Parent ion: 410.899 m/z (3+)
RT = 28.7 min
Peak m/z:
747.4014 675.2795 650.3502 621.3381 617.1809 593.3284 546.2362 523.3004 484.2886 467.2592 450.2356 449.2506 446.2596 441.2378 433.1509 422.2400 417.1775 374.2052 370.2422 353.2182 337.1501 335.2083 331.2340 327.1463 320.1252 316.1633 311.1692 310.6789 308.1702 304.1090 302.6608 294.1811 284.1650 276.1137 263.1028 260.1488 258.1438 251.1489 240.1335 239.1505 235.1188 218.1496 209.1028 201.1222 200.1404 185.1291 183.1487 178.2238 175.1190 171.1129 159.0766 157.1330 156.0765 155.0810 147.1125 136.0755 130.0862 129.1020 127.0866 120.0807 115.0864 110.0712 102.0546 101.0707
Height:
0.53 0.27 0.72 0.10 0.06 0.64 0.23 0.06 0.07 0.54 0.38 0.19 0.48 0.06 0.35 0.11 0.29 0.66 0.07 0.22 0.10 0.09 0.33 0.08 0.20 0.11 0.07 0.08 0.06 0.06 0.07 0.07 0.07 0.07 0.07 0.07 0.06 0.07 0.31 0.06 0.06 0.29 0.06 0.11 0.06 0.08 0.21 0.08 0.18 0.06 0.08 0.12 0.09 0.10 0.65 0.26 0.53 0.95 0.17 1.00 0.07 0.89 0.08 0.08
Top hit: QKLNPGFDLAK [99%]
Molecular formula: C56H91N15O16
Explained intensity: 67%
Cleavages seen: 8 of 10
Neutral mass: 1229.675 Da
Peak labels:
a1 101.07
b2-H2O^2+ 120.08
int. PG-CO 127.09
y1-H2O 129.10
y1-NH3 130.09
y1 147.11
int. PG 155.08
int. LA-CO 157.13
int. LA 185.13
y2-H2O 200.14
y2-NH3 201.12
y2 218.15
b2-H2O 239.15
b2-NH3 240.13
int. FD 263.10
b6-H2O^2+ 310.68
b6-NH3^2+ 311.17
int. GFD 320.13
y3 331.23
b3-NH3 353.22
b3 370.24
y7^2+ 374.21
int. PGFD 417.18
y4 446.26
b4-NH3 467.26
b4 484.29
y5 593.33
b6-NH3 621.34
y6 650.35
y7 747.40

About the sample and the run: Experimental condition: run type: standard; material: synthetic tryptic peptide pool. Tandem mass spectra were obtained on Orbitrap Fusion ETD by means of HCD fragmentation. The sample consists of synthetic peptides.